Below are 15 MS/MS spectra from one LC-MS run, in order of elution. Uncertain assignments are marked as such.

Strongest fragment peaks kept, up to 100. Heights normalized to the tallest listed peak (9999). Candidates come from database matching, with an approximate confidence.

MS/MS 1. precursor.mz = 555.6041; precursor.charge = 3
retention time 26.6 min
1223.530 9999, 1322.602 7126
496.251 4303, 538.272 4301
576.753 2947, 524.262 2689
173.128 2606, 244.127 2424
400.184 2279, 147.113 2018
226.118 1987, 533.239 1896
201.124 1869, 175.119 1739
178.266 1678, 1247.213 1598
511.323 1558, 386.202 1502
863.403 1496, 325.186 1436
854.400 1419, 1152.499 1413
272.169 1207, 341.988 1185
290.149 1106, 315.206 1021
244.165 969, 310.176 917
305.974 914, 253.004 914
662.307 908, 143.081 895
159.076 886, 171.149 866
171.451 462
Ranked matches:
#1 AATVVASSDSKDEQEK (prob. 0.99)
Modified residues: none; Backbone bonds with an ion: 8 of 15
Ion assignments:
mz,ion
1223.530,y11
1322.602,y12
576.753,y10^2
173.128,int. TV-28
244.127,b3
147.113,y1
226.118,b3-18
533.239,y9^2
201.124,int. TV
386.202,y3-18
863.403,y7
325.186,b4-18
1152.499,y10
143.081,b2
159.076,int. AS

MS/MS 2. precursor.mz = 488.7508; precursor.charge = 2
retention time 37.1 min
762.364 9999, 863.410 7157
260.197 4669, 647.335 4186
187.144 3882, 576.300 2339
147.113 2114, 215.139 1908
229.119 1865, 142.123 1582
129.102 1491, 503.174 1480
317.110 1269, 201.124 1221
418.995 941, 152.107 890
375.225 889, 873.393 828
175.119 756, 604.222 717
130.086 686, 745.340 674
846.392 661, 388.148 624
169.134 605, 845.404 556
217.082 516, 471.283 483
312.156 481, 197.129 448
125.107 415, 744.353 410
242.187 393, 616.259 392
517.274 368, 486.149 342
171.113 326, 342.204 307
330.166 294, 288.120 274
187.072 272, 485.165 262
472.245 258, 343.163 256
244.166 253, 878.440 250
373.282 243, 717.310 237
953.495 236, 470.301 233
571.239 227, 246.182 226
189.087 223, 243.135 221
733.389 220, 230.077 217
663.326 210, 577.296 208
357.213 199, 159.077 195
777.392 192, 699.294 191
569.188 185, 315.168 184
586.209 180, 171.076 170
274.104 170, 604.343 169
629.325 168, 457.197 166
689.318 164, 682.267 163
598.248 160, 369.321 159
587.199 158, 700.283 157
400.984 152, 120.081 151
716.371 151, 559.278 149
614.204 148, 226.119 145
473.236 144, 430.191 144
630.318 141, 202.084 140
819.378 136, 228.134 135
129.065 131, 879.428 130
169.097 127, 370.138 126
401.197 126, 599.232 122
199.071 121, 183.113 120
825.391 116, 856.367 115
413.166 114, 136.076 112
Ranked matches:
#1 LTDASNDLK (prob. 0.99)
Modified residues: none; Backbone bonds with an ion: 7 of 8
Ion assignments:
mz,ion
762.364,y7
863.410,y8
260.197,y2
647.335,y6
187.144,a2
576.300,y5
147.113,y1
215.139,b2
229.119,int. DL
129.102,y1-18
317.110,int. SND
201.124,int. DL-28
375.225,y3
130.086,y1-17
745.340,y7-17
846.392,y8-17
388.148,int. DASN
845.404,y8-18
217.082,int. TD
312.156,b3-18
197.129,b2-18
744.353,y7-18
242.187,y2-18
330.166,b3
288.120,int. TDA
187.072,int. DA
472.245,y4-17
343.163,int. NDL
717.310,b7
189.087,int. TD-28
230.077,int. ND
357.213,y3-18
159.077,int. AS
699.294,b7-18
315.168,y6-18^2
274.104,int. DAS
629.325,y6-18
700.283,b7-17
559.278,y5-17
430.191,int. SNDL
202.084,int. SN
199.071,int. TD-18

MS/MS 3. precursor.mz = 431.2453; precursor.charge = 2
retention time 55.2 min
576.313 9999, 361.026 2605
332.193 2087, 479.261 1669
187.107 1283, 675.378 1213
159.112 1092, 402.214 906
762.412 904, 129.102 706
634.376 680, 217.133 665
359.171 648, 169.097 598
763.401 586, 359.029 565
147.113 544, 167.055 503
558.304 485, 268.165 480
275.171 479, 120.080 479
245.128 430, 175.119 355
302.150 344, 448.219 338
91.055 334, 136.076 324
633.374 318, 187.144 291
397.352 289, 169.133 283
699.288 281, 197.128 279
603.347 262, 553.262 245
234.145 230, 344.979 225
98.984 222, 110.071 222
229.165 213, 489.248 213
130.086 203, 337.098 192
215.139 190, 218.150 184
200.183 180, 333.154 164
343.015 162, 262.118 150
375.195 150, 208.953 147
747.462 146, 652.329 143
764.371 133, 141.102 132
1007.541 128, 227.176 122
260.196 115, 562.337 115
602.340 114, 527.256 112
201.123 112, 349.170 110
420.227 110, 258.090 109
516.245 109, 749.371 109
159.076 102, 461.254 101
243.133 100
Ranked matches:
#1 VSVPFGGAK (prob. 0.99)
Modified residues: none; Backbone bonds with an ion: 8 of 8
Ion assignments:
mz,ion
576.313,y6
332.193,y4
479.261,y5
187.107,b2
675.378,y7
159.112,a2
762.412,y8
129.102,y1-18
217.133,int. PF-28
359.171,int. PFGG
169.097,b2-18
147.113,y1
268.165,b3-18
275.171,y3
120.080,immonium F
245.128,int. PF
302.150,int. PFG
169.133,int. VP-28
197.128,int. VP
130.086,y1-17
218.150,y2
333.154,int. FGGA
262.118,int. FGG
201.123,y2-17

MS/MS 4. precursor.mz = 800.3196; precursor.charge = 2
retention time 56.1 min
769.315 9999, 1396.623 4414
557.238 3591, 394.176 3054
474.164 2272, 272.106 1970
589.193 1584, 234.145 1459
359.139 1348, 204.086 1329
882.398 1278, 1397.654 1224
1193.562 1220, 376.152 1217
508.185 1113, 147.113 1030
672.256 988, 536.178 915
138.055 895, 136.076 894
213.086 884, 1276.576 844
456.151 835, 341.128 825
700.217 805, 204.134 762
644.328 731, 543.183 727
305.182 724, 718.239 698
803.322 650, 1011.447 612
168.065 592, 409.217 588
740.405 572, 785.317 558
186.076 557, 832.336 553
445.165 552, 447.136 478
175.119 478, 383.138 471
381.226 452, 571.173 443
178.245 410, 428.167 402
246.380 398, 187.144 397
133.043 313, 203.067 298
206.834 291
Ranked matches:
#1 C[Pyro-carbamidomethyl]KSDDELPDYC[Carbamidomethyl]SK (prob. 0.75)
Ion assignments:
mz,ion
769.315,y6
557.238,y4
394.176,y3
474.164,b4
272.106,b2
589.193,b5
234.145,y2
359.139,b3
882.398,y7
376.152,int. PDY
147.113,y1
536.178,int. PDYC[Carbamidomethyl]
136.076,immonium Y
213.086,int. PD
456.151,b4-18
341.128,b3-18
700.217,b6-18
718.239,b6
1011.447,y8
447.136,int. SDDE
133.043,immonium C(cam)
203.067,int. SD

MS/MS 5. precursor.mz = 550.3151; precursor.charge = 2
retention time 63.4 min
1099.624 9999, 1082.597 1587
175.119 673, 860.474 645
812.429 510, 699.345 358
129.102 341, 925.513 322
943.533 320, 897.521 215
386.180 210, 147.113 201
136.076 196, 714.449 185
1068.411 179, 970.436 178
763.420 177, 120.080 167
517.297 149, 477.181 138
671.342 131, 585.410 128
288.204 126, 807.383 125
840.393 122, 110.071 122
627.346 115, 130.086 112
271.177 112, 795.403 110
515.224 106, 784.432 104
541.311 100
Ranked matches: no peptide assigned

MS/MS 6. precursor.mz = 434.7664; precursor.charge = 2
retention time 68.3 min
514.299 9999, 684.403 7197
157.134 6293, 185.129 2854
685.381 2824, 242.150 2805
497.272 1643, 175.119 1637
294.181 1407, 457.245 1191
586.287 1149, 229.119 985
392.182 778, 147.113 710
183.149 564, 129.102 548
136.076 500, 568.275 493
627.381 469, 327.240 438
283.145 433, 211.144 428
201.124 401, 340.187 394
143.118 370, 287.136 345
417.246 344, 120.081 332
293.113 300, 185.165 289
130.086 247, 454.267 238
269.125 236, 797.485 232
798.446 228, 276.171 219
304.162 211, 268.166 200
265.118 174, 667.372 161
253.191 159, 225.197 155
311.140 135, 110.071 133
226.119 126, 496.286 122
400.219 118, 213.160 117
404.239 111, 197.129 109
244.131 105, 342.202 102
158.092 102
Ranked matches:
#1 ALGLPIER (prob. 0.99)
Modified residues: none; Backbone bonds with an ion: 7 of 7
Ion assignments:
mz,ion
514.299,y4
684.403,y6
157.134,a2
185.129,b2
242.150,b3
497.272,y4-17
175.119,y1
183.149,int. LP-28
627.381,y5
211.144,int. LP
340.187,int. PIE
287.136,y2-17
417.246,y3
797.485,y7
304.162,y2
268.166,int. GLP
667.372,y6-17
496.286,y4-18
400.219,y3-17
158.092,y1-17

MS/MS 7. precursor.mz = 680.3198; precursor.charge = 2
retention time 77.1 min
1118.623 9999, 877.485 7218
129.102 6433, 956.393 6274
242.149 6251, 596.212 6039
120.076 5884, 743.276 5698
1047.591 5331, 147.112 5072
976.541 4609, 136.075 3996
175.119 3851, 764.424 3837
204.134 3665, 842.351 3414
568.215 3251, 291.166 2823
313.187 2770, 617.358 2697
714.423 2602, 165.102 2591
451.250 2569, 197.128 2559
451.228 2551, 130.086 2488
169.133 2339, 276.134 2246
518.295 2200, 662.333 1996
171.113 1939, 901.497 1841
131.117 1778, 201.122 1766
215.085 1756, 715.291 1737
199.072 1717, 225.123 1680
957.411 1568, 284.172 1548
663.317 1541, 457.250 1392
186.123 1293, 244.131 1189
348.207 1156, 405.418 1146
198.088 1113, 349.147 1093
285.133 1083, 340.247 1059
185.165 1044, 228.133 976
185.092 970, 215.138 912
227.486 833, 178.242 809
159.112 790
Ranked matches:
#1 C[Pyro-carbamidomethyl]VSEHFVNLSGK (prob. 0.70)
Ion assignments:
mz,ion
129.102,y1-18
956.393,b8
596.212,b5
743.276,b6
147.112,y1
764.424,y7
204.134,y2
842.351,b7
568.215,a5
291.166,y3
617.358,y6
451.250,y8^2
130.086,y1-17
518.295,y5
901.497,y8
215.085,a2
715.291,a6
186.123,y2-18

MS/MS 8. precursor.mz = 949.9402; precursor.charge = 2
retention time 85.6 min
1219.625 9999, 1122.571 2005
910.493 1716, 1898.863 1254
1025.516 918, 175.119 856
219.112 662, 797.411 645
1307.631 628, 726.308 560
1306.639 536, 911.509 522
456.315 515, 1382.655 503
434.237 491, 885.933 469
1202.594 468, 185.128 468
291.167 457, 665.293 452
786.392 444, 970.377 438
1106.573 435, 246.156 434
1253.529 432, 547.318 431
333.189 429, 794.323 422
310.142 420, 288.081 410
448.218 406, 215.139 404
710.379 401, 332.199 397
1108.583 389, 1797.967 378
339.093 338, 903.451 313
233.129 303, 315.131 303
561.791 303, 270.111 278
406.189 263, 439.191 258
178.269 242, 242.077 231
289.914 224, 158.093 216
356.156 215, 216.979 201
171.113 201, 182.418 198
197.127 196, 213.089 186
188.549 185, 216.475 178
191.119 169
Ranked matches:
#1 FAIALEEAC[Carbamidomethyl]VEC[Carbamidomethyl]VDSGK at M+1 (prob. 0.85)
Modified residues: carbamidomethylation on C9 and carbamidomethylation on C12; Backbone bonds with an ion: 7 of 16
Ion assignments:
mz,ion
219.112,b2
291.167,y3
665.293,y6
1253.529,y11
794.323,y7
332.199,b3
406.189,y4
191.119,a2

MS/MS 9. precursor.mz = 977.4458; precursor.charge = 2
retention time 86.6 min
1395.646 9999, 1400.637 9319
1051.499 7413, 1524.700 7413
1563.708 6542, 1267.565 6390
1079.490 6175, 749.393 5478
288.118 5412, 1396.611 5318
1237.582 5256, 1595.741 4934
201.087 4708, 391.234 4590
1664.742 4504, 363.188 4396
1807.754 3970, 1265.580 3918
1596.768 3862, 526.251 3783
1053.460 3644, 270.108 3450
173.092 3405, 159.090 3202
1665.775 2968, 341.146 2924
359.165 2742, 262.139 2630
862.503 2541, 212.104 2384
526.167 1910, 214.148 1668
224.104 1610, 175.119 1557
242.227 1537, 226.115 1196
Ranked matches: none found

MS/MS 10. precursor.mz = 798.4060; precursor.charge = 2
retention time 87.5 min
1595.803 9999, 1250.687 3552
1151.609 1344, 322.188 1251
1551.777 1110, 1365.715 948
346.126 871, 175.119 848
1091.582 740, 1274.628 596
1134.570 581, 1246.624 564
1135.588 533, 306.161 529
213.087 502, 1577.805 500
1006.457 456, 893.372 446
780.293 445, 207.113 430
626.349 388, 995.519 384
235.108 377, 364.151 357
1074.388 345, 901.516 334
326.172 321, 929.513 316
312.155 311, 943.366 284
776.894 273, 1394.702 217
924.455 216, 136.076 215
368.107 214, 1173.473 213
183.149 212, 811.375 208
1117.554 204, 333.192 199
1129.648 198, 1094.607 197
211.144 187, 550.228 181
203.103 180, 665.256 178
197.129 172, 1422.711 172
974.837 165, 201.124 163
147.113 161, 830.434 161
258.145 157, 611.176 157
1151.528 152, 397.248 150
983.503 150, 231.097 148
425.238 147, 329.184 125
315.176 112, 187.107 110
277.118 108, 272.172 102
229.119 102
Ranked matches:
#1 TEDVPIIIGGQEFR and a sodium ion in place of a proton (+21.982 Da), position not fixed by the fragments (prob. 0.40)
Ion assignments:
mz,ion
1595.803,precursor
1250.687,y11
1151.609,y10
322.188,y2
1365.715,y12
346.126,b3
175.119,y1
1274.628,b12
1246.624,a12
213.087,b2-18
312.155,int. DVP
924.455,y8-17
811.375,y7-17
203.103,a2
231.097,b2
425.238,int. DVPI

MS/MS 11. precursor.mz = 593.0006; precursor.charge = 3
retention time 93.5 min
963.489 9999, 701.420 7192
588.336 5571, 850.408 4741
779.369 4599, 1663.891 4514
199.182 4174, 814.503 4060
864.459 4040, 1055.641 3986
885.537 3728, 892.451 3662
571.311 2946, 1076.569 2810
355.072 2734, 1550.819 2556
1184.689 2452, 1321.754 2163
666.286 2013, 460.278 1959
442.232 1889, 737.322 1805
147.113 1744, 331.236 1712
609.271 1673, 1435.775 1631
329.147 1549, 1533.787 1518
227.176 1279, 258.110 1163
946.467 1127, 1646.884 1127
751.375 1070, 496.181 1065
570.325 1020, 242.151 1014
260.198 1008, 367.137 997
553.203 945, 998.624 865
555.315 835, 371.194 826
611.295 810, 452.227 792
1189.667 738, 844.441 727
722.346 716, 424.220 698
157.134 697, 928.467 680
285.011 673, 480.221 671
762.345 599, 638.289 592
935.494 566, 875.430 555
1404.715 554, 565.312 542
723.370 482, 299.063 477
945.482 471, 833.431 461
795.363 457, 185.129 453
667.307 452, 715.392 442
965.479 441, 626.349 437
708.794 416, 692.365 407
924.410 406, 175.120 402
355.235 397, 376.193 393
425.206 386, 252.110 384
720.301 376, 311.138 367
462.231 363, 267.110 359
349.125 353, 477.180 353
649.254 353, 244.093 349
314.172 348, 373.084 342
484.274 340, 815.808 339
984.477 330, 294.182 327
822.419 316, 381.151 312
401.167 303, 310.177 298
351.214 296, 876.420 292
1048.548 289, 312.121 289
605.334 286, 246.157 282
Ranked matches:
#1 ILDNHEGLALIQEAIK (prob. 0.99)
Modified residues: none; Backbone bonds with an ion: 15 of 15
Ion assignments:
mz,ion
963.489,b9
701.420,y6
588.336,y5
779.369,b7
1663.891,y15
199.182,a2
814.503,y7
864.459,a8
1055.641,y10
885.537,y8
892.451,b8
571.311,y5-17
1076.569,b10
1550.819,y14
1184.689,y11
1321.754,y12
460.278,y4
442.232,int. IQEA
147.113,y1
331.236,y3
1435.775,y13
329.147,int. QEA
1533.787,y14-17
227.176,b2
258.110,int. QE
946.467,b9-17
1646.884,y15-17
751.375,a7
496.181,int. DNHE
570.325,y5-18
242.151,int. IQ
260.198,y2
367.137,int. DNH
998.624,y9
371.194,int. IQE
1189.667,b11
722.346,b6
157.134,int. LA-28
480.221,int. LDNH
762.345,b7-17
935.494,a9
875.430,b8-17
945.482,b9-18
185.129,int. LA
355.235,int. LIQ
252.110,int. NH
267.110,int. HE
314.172,int. EAI
484.274,int. LIQE
381.151,int. NHE
351.214,y6^2

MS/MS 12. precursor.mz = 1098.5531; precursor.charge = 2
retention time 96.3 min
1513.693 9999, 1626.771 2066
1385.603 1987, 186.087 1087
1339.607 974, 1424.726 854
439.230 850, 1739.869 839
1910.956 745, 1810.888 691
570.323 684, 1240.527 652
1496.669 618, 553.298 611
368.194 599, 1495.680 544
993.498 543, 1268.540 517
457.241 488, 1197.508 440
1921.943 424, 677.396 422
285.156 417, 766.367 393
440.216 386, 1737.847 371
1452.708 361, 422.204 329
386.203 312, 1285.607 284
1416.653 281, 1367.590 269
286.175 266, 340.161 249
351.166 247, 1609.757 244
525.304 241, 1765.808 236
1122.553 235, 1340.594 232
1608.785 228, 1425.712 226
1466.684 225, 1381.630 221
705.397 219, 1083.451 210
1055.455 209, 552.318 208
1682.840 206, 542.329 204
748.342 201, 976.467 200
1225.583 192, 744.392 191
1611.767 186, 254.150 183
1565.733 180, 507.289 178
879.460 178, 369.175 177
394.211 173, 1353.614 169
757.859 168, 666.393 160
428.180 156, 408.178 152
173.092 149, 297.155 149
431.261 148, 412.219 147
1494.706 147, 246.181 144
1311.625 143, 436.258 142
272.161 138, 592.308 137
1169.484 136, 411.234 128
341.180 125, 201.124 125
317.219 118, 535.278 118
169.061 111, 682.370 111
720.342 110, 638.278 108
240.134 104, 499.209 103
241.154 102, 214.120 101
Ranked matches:
#1 ANVTALLPMYENLPSENAVK with a sodium ion in place of a proton (+21.982 Da) (unlocalised) (prob. 0.90)
Ion assignments:
mz,ion
1513.693,y13
1626.771,y14
186.087,b2
1424.726,a13
439.230,b5-18
1739.869,y15
1810.888,y16
570.323,b6
1496.669,y13-17
553.298,b6-17
368.194,b4-18
1495.680,y13-18
457.241,b5
285.156,b3
440.216,b5-17
1452.708,b13
386.203,b4
1285.607,y11
1416.653,y12
286.175,int. TAL
1609.757,y14-17
1122.553,y10
1608.785,y14-18
552.318,b6-18
542.329,a6
748.342,y13-18^2
1225.583,b11
744.392,y7
254.150,int. VTA-18
369.175,b4-17
666.393,b7-17
428.180,int. PSEN
173.092,int. TA
431.261,y4
412.219,int. NLPS
246.181,y2
272.161,int. VTA
201.124,int. VT
317.219,y3
169.061,b2-17
214.120,int. NV

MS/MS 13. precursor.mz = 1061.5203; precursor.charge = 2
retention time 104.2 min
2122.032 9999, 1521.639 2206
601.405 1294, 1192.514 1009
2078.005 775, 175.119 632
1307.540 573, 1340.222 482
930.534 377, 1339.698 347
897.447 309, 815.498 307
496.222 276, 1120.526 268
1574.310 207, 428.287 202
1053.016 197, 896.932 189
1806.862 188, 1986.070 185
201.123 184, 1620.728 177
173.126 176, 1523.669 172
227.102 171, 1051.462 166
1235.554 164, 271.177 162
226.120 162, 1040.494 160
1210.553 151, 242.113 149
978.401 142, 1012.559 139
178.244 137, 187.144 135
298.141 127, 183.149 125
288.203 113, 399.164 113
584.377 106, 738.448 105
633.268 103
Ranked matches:
#1 SLEGYQTLYDDVDVITIR and a sodium ion in place of a proton (+21.982 Da), position not fixed by the fragments (prob. 0.40)
Ion assignments:
mz,ion
2122.032,precursor
1521.639,b13
601.405,y5
1192.514,b10
175.119,y1
1307.540,b11
930.534,y8
815.498,y7
1053.016,precursor-17^2
201.123,b2
173.126,a2
271.177,y2-17
288.203,y2
584.377,y5-17

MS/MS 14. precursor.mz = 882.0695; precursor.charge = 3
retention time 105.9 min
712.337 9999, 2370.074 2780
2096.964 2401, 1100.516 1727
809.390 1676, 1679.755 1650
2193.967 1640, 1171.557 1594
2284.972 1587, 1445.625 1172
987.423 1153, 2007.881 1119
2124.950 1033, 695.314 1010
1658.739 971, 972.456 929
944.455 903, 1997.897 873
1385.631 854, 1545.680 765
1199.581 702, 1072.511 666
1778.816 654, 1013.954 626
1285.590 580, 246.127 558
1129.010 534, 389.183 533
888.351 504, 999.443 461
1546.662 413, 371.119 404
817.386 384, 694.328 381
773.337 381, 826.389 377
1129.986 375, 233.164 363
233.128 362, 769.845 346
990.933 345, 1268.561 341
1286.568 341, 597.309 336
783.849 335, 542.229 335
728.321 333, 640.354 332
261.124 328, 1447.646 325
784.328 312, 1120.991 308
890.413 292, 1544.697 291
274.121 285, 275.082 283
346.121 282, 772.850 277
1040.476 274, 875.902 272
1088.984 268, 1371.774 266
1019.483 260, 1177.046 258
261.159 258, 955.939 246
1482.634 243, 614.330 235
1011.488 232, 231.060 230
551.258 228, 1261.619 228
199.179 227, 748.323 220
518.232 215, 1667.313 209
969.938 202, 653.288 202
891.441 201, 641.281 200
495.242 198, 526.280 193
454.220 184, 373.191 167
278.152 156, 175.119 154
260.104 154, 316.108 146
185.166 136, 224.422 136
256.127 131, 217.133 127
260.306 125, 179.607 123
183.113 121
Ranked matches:
#1 RPSANADPYQVC[Carbamidomethyl]NAIVC[Carbamidomethyl]SVC[Carbamidomethyl]LLD, carrying a sodium ion in place of a proton (+21.982 Da) at an undetermined site (prob. 0.90)
Ion assignments:
mz,ion
712.337,b7
1100.516,b10
809.390,b8
1171.557,y10
1445.625,y12
987.423,y8
695.314,b7-17
972.456,b9
944.455,a9
1199.581,b11
1072.511,a10
1285.590,y11
246.127,int. C[Carbamidomethyl]L-28
389.183,int. PYQ
888.351,y7
694.328,b7-18
233.128,int. PY-28
1268.561,y11-17
597.309,b6
542.229,y4
728.321,y6
261.124,int. PY
1544.697,b14
274.121,int. C[Carbamidomethyl]L
275.082,int. C[Carbamidomethyl]N
346.121,int. C[Carbamidomethyl]NA
772.850,b14^2
641.281,y5
526.280,b5
373.191,int. IVC[Carbamidomethyl]
260.104,int. VC[Carbamidomethyl]
256.127,int. PSA

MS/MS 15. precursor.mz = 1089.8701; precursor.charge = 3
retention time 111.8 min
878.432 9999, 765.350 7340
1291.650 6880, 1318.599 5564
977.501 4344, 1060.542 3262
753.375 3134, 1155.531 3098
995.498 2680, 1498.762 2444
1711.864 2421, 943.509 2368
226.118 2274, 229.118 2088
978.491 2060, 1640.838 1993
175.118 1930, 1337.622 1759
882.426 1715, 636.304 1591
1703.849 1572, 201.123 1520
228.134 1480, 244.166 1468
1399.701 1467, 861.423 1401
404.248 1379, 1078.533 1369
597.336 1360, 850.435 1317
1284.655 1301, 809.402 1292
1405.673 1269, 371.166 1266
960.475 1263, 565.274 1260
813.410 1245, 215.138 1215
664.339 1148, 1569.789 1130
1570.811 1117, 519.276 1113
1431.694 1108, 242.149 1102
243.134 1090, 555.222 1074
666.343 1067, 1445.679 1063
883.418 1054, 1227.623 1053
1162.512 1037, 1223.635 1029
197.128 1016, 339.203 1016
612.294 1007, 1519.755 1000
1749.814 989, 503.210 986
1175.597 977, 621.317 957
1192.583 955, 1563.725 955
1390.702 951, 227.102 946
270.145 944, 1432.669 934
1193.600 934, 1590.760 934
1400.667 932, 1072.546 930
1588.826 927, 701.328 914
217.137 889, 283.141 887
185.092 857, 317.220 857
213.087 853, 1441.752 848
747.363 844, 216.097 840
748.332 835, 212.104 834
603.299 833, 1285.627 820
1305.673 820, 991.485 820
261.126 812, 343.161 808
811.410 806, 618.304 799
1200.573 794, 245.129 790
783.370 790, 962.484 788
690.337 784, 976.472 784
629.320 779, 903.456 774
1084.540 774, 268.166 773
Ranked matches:
#1 HNAELAEIVTNVGGLDAMIYC[Carbamidomethyl]LESFDSGIK at M+1 (prob. 0.90)
Modified residues: carbamidomethylation on C21; Backbone bonds with an ion: 18 of 29
Ion assignments:
mz,ion
878.432,b8
765.350,b7
1291.650,b12
1318.599,y11
977.501,b9
1060.542,b10-18
753.375,y7
1155.531,y10
995.498,y9
229.118,int. LD
978.491,y9-17
882.426,y8
636.304,b6
201.123,int. VT
228.134,int. GGL
1399.701,y26-17^2
861.423,b8-17
404.248,y4
1078.533,b10
850.435,a8
960.475,b9-17
565.274,b5
215.138,int. EL-28
519.276,y5
1431.694,y12
243.134,int. EL
666.343,y6
1192.583,b11
217.137,int. MI-28
283.141,b5^2
317.220,y3
216.097,int. TN
748.332,b7-17
343.161,int. GGLD
618.304,b6-18
245.129,int. MI

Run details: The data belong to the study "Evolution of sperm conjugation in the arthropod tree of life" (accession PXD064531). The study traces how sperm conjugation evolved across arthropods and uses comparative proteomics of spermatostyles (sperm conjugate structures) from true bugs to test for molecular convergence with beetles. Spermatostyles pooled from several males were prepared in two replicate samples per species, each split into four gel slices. The protease used was trypsin. What were the spectra measured on? Orbitrap Fusion Lumos.